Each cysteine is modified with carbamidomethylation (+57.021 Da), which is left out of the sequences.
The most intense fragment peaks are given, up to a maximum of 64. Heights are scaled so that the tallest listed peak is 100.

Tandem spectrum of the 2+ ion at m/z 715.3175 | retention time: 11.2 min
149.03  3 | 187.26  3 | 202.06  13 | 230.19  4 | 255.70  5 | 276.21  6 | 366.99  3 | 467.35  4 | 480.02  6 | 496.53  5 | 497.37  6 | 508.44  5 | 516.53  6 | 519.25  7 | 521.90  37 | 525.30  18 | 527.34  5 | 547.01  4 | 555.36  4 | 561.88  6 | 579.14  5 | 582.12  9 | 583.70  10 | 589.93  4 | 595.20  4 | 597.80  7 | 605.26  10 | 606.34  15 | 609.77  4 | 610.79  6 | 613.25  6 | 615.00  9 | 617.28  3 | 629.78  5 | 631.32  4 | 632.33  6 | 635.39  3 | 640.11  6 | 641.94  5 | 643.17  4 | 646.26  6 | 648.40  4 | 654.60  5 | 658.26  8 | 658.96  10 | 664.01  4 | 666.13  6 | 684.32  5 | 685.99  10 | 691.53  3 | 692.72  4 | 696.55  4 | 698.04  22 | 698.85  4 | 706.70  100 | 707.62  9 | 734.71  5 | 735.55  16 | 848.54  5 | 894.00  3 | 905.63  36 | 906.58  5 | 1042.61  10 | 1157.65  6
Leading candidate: NSADHGIESTNER
Confidence in the match: 99%
Modified residues: none; Theoretical neutral mass: 1428.6229 Da; Intensity explained: 53%; Observed mass: 1428.620 Da
Labelled peaks:
202.06	b2
497.37	a5
508.44	b5-17
519.25	y4
521.90	y9^2+
525.30	b5
582.12	b6
606.34	y5
615.00	y11^2+
706.70	precursor-18^2+
735.55	y6
848.54	y7
905.63	y8
906.58	y8 13C
1042.61	y9
1157.65	y10

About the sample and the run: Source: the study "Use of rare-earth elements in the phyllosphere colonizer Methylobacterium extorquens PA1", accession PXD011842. The sample originates from Methylorubrum extorquens PA1. Cleavage enzyme: trypsin. Fragmentation by HCD; spectra measured on Orbitrap Fusion. Expect fragment mass errors of up to 0.5 m/z.